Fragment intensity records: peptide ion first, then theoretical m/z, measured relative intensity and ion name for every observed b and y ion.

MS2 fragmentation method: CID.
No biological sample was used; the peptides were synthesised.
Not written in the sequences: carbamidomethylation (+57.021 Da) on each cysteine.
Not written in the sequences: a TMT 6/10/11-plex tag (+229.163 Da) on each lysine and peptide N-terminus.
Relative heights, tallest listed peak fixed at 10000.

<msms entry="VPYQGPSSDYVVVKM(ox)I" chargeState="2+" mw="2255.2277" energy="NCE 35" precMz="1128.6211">
<mzs>1928.004 1539.829 1521.779 1482.807 1422.710 1160.578 1096.664 1063.074 1045.552 989.556 964.505 834.532 774.435 770.418 735.464 717.413 636.395 329.239</mzs>
<intensities>400 300 100 200 100 300 10000 300 100 400 600 200 100 100 100 200 100 200</intensities>
<ion>"y15" "y12" "b12" "y11" "b11" "b9" "y7" "b15(2+)" "b8" "b14(2+)" "y15(2+)" "y5" "b5" "y12(2+)" "y4" "b4" "y3" "b1"</ion>
</msms>

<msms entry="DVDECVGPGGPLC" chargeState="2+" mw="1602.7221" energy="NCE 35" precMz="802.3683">
<mzs>1425.688 1259.539 1215.551 1160.471 1158.530 1101.508 1045.444 1004.456 947.434 916.402 848.366 756.371 688.335 657.302 600.281 559.292 503.228 446.207 444.266 389.185 345.197 292.133</mzs>
<intensities>1282 641 2435 385 1154 385 641 5000 10000 1538 1538 2435 2179 7949 3975 897 256 1025 385 897 3076 128</intensities>
<ion>"b12" "y12" "b10" "y11" "b9" "b8" "y10" "b7" "b6" "y9" "b5" "y8" "b4" "y7" "y6" "b3" "y5" "y4" "b2" "y3" "b1" "y2"</ion>
</msms>

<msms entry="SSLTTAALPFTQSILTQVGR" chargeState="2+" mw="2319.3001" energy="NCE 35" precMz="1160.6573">
<mzs>1917.080 1862.047 1803.996 1761.000 1702.949 1647.916 1601.901 1534.831 1530.864 1459.827 1447.799 1346.743 1249.690 1218.693 1102.621 1002.560 1001.574 974.572 873.515 861.488 790.451 786.483 719.414 673.399 618.366 560.315 517.318 404.234</mzs>
<intensities>300 100 700 200 900 200 1100 100 2000 2200 200 10000 200 200 400 100 300 5498 400 5200 2100 200 1100 400 700 200 700 400</intensities>
<ion>"y18" "b16" "y17" "b15" "y16" "b14" "y15" "b13" "y14" "y13" "b12" "y12" "y11" "b10" "y10" "y19(2+)" "y9" "b8" "y8" "b7" "b6" "y7" "b5" "y6" "b4" "y5" "b3" "b2"</ion>
</msms>

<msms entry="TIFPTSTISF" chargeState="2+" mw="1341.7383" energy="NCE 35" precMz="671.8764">
<mzs>1090.635 977.551 899.451 876.503 789.471 752.383 591.370 554.282 467.250 444.302 366.202 253.118</mzs>
<intensities>10000 3334 1429 953 1906 3334 4287 476 476 1429 476 4287</intensities>
<ion>"b8" "b7" "y8" "b6" "b5" "y7" "b3" "y5" "y4" "b2" "y3" "y2"</ion>
</msms>

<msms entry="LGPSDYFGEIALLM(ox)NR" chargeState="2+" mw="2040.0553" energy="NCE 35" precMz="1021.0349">
<mzs>1866.951 1752.908 1698.816 1641.794 1605.873 1492.788 1457.709 1379.704 1342.682 1308.667 1195.583 1179.619 1066.541 1032.551 1009.519 975.529 862.451 849.911 846.487 733.403 699.387 662.365 584.361 549.281 497.328 436.197 400.276 343.254</mzs>
<intensities>200 100 1200 500 1000 1500 200 1300 4299 1400 2800 700 500 500 500 300 1100 200 900 600 10000 300 400 200 100 100 1100 1500</intensities>
<ion>"b15" "b14" "y15" "y14" "b13" "b12" "y12" "b11" "y11" "b10" "b9" "y10" "b8" "y9" "b7" "y8" "b6" "y15(2+)" "y7" "y6" "b5" "y5" "b4" "y4" "b3" "y3" "b2" "b1"</ion>
</msms>

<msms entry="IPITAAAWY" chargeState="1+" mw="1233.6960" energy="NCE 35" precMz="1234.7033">
<mzs>1053.629 892.456 867.550 796.513 795.404 725.476 682.320 654.439 553.391 440.307 343.254</mzs>
<intensities>7900 2800 10000 5601 100 2500 100 1300 800 100 200</intensities>
<ion>"b8" "y8" "b7" "b6" "y7" "b5" "y6" "b4" "b3" "b2" "b1"</ion>
</msms>

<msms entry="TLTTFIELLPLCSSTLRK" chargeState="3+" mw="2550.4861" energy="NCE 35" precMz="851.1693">
<mzs>1645.951 1516.908 1403.824 1358.813 1290.740 1261.760 1193.687 1148.676 1111.145 1088.616 1080.603 1054.603 1035.592 1004.079 953.555 920.573 906.550 880.021 833.541 823.479 793.466 758.958 746.509 702.416 646.397 597.347 545.350 540.805 532.377 460.790 444.302 417.274 376.276 331.218</mzs>
<intensities>200 300 800 200 9102 1801 500 3101 1400 1400 900 2100 5000 2200 1801 700 1801 1300 1700 3201 4800 3201 700 2400 10000 200 1300 300 400 200 1000 200 1300 700</intensities>
<ion>"y12" "y11" "y10" "b10" "y9" "b9" "y8" "b8" "y17(2+)" "b17(2+)" "y7" "y16(2+)" "b7" "y15(2+)" "y14(2+)" "y6" "b6" "y13(2+)" "y5" "y12(2+)" "b5" "y11(2+)" "y4" "y10(2+)" "b4" "y8(2+)" "b3" "y7(2+)" "y2" "y6(2+)" "b2" "y5(2+)" "y1" "b1"</ion>
</msms>